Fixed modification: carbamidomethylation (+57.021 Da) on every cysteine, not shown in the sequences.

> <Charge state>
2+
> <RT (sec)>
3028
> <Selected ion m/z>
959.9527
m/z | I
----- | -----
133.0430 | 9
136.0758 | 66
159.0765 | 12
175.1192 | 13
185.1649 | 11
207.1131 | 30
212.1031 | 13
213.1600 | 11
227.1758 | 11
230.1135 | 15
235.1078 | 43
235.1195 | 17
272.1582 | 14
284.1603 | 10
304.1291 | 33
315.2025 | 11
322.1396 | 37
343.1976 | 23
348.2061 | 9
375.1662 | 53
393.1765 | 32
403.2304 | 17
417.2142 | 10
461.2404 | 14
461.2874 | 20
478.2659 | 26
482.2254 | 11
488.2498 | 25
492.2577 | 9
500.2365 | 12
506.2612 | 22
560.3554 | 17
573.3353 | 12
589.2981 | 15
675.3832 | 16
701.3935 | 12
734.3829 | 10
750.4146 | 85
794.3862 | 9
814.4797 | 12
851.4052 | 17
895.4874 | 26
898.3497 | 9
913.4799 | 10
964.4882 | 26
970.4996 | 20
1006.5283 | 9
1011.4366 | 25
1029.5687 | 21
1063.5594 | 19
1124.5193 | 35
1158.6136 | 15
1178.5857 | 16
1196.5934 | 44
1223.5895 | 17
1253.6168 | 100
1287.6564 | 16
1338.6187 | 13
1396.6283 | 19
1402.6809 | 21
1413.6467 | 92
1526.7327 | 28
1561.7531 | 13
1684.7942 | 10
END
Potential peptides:
* YASALCGPEGYPHLIVDG (confidence 0.99)
Share of listed intensity explained: 67%; Source protein: Photosystem I reaction center subunit III (psaF, P29256); Residues: 62-79; Order not shown by the fragments: Y1-A2, P8-E9, P12-G18
Identified fragments:
C(cam) immonium	133.0430
Y immonium	136.0758
internal-AS	159.0765
internal-IV-CO	185.1649
a(2)+	207.1131
internal-ASA-H2O	212.1031
internal-IV	213.1600
internal-LI	227.1758
internal-ASA	230.1135
b(2)+	235.1078
internal-PH	235.1195
internal-SAL	272.1582
b(3)-H2O+	304.1291
b(3)+	322.1396
internal-ASAL	343.1976
internal-PHL	348.2061
b(4)-H2O+	375.1662
b(4)+	393.1765
internal-PHLI	461.2874
a(5)+	478.2659
b(5)-H2O+	488.2498
b(5)+	506.2612
internal-PHLIV	560.3554
internal-PHLIVD	675.3832
y(7)+	750.4146
y(8)+	913.4799
y(9)+	970.4996
y(11)-H2O+	1178.5857
y(11)+	1196.5934
y(12)+	1253.6168
y(13)+	1413.6467
y(14)+	1526.7327
y(16)+	1684.7942

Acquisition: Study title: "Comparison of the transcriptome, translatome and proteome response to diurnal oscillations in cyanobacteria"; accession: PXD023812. The sample was taken from Synechocystis sp. PCC 6803 substr. GT-I. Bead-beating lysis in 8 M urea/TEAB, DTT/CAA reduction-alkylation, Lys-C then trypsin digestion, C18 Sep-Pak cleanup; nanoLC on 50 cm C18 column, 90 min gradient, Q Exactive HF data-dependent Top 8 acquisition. Sample details: strain: PCC 6803 substrain GT-I; material: cells; medium: BG-11; setting: turbidostat photobioreactor, artificial day-night light regime, 7% CO2. Proteins were cut into peptides with trypsin. Spectra were recorded on Q Exactive HF using HCD fragmentation.